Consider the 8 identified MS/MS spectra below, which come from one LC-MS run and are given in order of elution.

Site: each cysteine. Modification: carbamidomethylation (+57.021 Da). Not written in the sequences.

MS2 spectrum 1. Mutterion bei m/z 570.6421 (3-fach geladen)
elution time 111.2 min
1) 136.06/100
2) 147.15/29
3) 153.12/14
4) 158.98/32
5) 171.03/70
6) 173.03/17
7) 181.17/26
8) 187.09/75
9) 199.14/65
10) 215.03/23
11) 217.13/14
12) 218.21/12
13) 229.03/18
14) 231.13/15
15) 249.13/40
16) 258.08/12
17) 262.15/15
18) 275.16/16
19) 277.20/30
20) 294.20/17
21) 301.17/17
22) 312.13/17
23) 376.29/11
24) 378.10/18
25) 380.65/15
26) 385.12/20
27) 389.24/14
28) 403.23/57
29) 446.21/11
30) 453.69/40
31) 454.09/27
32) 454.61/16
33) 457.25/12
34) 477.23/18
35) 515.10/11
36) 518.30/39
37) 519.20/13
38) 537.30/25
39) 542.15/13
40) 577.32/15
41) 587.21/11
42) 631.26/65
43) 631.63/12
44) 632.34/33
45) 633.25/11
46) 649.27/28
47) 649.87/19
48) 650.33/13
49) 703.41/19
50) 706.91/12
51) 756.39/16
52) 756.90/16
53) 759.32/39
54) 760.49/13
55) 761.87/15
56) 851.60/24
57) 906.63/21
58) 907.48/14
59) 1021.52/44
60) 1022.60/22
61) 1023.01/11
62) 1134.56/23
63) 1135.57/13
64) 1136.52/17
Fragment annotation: imm(Y) at 136.06 | y1 at 147.15 | a2 at 171.03 | b2-H2O at 181.17 | b2 at 199.14 | y3 at 275.16 | y4 at 403.23 | y8(2+) at 453.69 | y5 at 518.30 | y5 isotope at 519.20 | y14(3+) at 537.30 | y6 at 631.26 | y11(2+) at 649.27 | y13(2+) at 756.90 | y7 at 759.32 | y7 isotope at 760.49 | y8 at 906.63 | y8 isotope at 907.48 | y9 at 1021.52 | y9 isotope at 1022.60 | y10 at 1134.56 | y10 isotope at 1135.57
Likeliest peptide: TPTLYLDFKLDQGAK, 98%
PTMs: none

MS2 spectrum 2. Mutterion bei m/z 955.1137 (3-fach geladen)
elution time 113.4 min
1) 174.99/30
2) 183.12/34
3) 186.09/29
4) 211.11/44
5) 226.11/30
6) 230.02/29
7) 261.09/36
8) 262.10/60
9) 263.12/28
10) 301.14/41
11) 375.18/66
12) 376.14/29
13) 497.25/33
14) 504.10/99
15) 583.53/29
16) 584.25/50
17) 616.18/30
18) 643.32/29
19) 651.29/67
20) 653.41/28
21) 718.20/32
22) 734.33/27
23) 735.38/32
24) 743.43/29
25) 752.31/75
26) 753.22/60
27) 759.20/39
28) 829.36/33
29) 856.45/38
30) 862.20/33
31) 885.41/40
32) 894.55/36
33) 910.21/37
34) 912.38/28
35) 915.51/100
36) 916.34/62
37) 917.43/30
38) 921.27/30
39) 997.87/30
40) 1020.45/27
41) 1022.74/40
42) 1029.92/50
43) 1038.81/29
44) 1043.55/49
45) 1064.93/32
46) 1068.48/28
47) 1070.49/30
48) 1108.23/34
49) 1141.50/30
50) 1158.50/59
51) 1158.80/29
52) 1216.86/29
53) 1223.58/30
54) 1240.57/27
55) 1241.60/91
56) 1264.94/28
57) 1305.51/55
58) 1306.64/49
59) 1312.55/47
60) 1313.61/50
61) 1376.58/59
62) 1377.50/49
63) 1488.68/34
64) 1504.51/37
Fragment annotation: y1 at 174.99 | a2 at 183.12 | b2 at 211.11 | y2 at 262.10 | y3 at 375.18 | b5 at 497.25 | y4 at 504.10 | y5 at 651.29 | y10(2+) at 653.41 | y6-H2O at 734.33 | y6 at 752.31 | b8 at 885.41 | y7 at 915.51 | y7 isotope at 916.34 | y8 at 1043.55 | b10 at 1070.49 | y9 at 1158.50 | b12-H2O at 1240.57 | y10 at 1305.51 | y10 isotope at 1306.64 | y11 at 1376.58 | y11 isotope at 1377.50 | y12 at 1504.51
Likeliest peptide: LPTGKDLCGQSTTQAM(ox)DQYTFELSR, 99%
PTMs: oxidation on M16; Protein: Vitamin D-binding protein (Gc, P21614)

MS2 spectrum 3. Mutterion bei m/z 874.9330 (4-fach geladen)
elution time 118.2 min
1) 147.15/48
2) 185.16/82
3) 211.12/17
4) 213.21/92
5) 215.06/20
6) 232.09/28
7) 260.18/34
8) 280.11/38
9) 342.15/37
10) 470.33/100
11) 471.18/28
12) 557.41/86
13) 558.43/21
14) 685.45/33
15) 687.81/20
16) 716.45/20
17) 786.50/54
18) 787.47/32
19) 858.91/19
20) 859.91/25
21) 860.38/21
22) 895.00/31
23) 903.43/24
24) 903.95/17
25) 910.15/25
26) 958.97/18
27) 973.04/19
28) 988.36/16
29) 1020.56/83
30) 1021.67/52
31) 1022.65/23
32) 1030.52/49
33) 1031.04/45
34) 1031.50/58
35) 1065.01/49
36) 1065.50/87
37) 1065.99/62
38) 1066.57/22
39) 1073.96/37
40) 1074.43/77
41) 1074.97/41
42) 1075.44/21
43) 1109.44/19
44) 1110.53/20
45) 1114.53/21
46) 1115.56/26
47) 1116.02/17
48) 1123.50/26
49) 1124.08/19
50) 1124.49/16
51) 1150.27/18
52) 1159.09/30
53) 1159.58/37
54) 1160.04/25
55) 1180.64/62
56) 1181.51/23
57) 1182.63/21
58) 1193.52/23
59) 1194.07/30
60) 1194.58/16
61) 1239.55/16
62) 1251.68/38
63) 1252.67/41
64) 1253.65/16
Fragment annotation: y1 at 147.15 | a2 at 185.16 | b2 at 213.21 | y2 at 260.18 | b3 at 342.15 | y4 at 470.33 | y4 isotope at 471.18 | y5 at 557.41 | y5 isotope at 558.43 | y6 at 685.45 | b18(3+) at 716.45 | y7 at 786.50 | y7 isotope at 787.47 | b14(2+) at 858.91 | b16(2+) at 973.04 | y9 at 1020.56 | y9 isotope at 1021.67 | b17(2+) at 1030.52 | b18-H2O(2+) at 1065.01 | b18(2+) at 1074.43 | y19(2+) at 1109.44 | b19-H2O(2+) at 1114.53 | b19(2+) at 1123.50 | b20-H2O(2+) at 1150.27 | b20(2+) at 1159.09 | y10 at 1180.64 | y10 isotope at 1181.51 | b21(2+) at 1239.55 | y11 at 1251.68
Likeliest peptide: VLEPTLKTLRECCDTQDSVACFSTQSPLLK, 99%
PTMs: only the fixed ones; Protein: Vitamin D-binding protein (Gc, P21614)

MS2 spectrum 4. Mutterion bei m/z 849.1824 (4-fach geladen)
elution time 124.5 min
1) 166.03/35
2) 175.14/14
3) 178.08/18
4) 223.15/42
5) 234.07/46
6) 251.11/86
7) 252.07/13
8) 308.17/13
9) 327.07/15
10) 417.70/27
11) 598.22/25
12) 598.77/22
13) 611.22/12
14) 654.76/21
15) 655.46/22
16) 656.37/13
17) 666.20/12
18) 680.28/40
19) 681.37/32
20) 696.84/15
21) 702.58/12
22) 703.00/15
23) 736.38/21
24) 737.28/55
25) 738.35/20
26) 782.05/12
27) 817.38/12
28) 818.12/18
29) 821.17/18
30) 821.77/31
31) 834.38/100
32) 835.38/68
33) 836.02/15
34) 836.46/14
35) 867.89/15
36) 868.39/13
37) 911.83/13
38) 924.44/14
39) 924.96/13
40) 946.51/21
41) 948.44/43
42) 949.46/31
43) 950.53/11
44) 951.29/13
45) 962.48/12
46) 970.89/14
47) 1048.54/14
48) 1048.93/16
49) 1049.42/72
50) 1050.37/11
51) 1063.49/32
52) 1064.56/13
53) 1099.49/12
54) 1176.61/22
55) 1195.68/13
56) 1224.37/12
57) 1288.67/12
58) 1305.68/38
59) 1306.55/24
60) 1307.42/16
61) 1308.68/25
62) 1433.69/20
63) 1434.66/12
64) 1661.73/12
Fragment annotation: y1 at 175.14 | a2 at 223.15 | b2 at 251.11 | b3 at 308.17 | y7(2+) at 417.70 | b11(2+) at 598.22 | b12(2+) or b17(3+) at 654.76 | y5 at 680.28 | b13(2+) at 736.38 | y6 at 737.28 | y6 isotope at 738.35 | y7-NH3 at 817.38 | b14(2+) at 818.12 | y7 at 834.38 | y7 isotope at 835.38 | b15(2+) at 867.89 | b16(2+) at 924.44 | y8 at 948.44 | y8 isotope at 949.46 | y27(3+) at 1048.54 | y9 at 1063.49 | y10 at 1176.61 | b11 at 1195.68 | y11 at 1305.68 | y11 isotope at 1306.55 | b12 at 1308.68 | y12 at 1433.69 | y12 isotope at 1434.66
Likeliest peptide: IHGFSPTRDAILYYVNLKELDNPGPFTCR, 99%
PTMs: only the fixed ones; Protein: Alpha-1B-glycoprotein (A1bg, Q19LI2)

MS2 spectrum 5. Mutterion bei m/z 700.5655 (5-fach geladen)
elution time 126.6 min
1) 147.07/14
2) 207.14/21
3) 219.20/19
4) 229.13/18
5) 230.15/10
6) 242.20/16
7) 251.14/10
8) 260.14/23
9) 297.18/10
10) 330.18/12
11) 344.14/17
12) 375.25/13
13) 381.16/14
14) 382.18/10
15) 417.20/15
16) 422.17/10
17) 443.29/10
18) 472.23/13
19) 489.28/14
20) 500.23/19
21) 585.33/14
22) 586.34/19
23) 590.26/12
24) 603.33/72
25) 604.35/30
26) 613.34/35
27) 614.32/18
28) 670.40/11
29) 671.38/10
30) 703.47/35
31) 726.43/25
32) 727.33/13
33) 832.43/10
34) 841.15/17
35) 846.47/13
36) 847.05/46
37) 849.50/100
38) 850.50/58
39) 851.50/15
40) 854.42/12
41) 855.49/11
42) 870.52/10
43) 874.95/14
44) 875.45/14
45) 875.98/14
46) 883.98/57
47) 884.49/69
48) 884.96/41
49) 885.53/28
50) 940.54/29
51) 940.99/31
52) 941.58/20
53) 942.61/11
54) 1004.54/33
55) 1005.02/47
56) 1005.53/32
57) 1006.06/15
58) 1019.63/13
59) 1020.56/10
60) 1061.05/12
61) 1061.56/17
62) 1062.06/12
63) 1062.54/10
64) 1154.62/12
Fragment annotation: y1 at 147.07 | a2 at 207.14 | y2-H2O at 242.20 | y2 at 260.14 | y3 at 375.25 | y4-NH3 or a4 at 472.23 | y4 at 489.28 | b4 at 500.23 | y5-H2O or a5 at 585.33 | y5-NH3 at 586.34 | y5 at 603.33 | y5 isotope at 604.35 | b5 at 613.34 | b5 isotope at 614.32 | b6 at 726.43 | b6 isotope at 727.33 | y7-NH3 at 832.43 | y7 at 849.50 | y7 isotope at 850.50 | b7 at 854.42 | b15-H2O(2+) at 874.95 | b15(2+) at 883.98 | b16(2+) at 940.54 | b17(2+) at 1004.54 | y9 at 1019.63 | y9 isotope at 1020.56 | b18(2+) at 1061.56 | a10 at 1154.62
Likeliest peptide: SFQHLLQTLNRPDSELQLSTGNGLFVNNDLK, 99%
PTMs: none

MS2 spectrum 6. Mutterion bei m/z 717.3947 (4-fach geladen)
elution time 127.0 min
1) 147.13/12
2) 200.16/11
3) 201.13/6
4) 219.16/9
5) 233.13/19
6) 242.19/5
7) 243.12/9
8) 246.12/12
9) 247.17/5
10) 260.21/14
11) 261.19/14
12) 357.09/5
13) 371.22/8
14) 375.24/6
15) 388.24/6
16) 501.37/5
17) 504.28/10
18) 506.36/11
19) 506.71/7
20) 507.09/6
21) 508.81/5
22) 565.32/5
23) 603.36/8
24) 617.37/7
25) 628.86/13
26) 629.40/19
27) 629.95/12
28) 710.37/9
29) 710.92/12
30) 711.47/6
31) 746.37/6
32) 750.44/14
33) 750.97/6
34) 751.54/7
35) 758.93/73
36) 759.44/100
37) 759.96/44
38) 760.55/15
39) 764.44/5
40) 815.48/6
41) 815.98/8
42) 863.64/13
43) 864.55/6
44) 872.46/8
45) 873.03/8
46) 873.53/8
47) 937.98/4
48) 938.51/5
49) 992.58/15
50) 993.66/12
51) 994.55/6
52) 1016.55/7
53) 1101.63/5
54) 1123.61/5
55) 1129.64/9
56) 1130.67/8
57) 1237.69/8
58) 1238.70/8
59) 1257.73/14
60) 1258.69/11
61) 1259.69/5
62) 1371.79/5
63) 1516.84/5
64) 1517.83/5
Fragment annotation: y1 at 147.13 | a2 at 219.16 | y2-H2O at 242.19 | y2-NH3 at 243.12 | b2 at 247.17 | y2 at 260.21 | y3-NH3 at 371.22 | b3 at 375.24 | y3 at 388.24 | y4 at 501.37 | b4 at 504.28 | y13(3+) at 506.36 | b5 at 603.36 | y11(2+) at 628.86 | y5 at 629.40 | y12(2+) at 710.37 | b6 at 750.44 | y13(2+) at 758.93 | b7 or y15-H2O(2+) at 863.64 | y15(2+) at 872.46 | y16(2+) at 937.98 | b8 at 992.58 | b9 at 1123.61 | b10 at 1237.69 | y11-H2O at 1238.70 | y13 at 1516.84 | y13 isotope at 1517.83
Likeliest peptide: VFKEVFLEMNIPYSVVRGEQIQLK, 99%
PTMs: none; Protein: Complement C5 (C5, P06684)

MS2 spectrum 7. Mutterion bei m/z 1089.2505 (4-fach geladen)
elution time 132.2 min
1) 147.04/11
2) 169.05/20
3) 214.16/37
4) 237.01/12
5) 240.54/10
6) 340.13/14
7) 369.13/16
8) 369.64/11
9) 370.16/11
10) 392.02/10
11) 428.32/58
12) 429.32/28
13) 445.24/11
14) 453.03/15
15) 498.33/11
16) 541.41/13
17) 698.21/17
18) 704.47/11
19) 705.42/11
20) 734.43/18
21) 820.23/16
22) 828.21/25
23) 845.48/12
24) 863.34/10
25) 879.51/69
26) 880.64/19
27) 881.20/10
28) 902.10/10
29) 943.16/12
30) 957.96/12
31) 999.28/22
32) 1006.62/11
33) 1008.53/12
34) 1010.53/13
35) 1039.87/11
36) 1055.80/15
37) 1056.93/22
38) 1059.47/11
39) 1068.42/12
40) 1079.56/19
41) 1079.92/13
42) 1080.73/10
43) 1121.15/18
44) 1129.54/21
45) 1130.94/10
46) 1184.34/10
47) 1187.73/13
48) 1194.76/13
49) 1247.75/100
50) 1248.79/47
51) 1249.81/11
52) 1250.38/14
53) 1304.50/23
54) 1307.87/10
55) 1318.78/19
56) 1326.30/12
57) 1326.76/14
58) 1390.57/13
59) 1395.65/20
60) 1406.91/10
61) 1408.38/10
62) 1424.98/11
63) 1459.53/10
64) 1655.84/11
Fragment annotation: y1 at 147.04 | y7(2+) at 392.02 | y4 at 428.32 | y5 at 541.41 | b6 at 734.43 | b7-H2O at 845.48 | b7 at 863.34 | y8 at 879.51 | y8 isotope at 880.64 | y9 at 1008.53 | y10 at 1079.56 | b18(2+) at 1129.54 | y12 at 1247.75 | y12 isotope at 1248.79
Likeliest peptide: KNSKFEECCQENTPMNIFMCTYFM(ox)PAAEPLQLPAIK, 85%; alternatively KNSKFEECCQENTPMNIFM(ox)CTYFMPAAEPLQLPAIK, 10%
PTMs: oxidation on M24; Protein: Vitamin D-binding protein (Gc, P21614)

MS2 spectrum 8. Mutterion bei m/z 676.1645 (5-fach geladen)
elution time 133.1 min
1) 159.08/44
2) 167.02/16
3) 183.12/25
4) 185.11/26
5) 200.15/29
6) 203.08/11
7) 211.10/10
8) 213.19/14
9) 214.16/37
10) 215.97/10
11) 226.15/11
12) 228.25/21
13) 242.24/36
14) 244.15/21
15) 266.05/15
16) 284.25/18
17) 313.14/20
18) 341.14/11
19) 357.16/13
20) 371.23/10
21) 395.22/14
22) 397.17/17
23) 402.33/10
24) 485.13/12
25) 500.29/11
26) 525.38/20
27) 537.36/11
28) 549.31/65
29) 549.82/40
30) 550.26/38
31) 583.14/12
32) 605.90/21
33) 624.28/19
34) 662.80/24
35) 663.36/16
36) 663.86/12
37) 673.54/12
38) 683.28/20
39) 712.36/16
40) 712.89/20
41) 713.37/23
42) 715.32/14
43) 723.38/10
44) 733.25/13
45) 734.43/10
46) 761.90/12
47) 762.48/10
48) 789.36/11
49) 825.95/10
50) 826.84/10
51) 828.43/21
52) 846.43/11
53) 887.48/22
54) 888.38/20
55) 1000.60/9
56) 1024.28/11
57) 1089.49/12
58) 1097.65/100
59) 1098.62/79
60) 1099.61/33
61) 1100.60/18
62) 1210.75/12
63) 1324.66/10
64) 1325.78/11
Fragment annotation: imm(W) at 159.08 | a2 at 203.08 | b4-H2O at 500.29 | y9(2+) at 549.31 | y10(2+) at 605.90 | y18(3+) at 683.28 | y12(2+) at 712.36 | b6-H2O at 715.32 | b6 at 733.25 | y13(2+) at 761.90 | y14(2+) at 825.95 | b7-H2O at 828.43 | b7 at 846.43 | y7 at 887.48 | y8 at 1000.60 | y18(2+) at 1024.28 | b9 at 1089.49 | y9 at 1097.65 | y9 isotope at 1098.62 | y10 at 1210.75 | y11 at 1324.66
Likeliest peptide: ETWTTNINEIQPSVLQVVNLPIVERPVCK, 90%
PTMs: only the fixed ones; Protein: Prothrombin (F2, P19221)

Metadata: The sample originates from Mus musculus. Enzyme: trypsin. Low-resolution MS/MS; allow 0.5 m/z on fragment masses.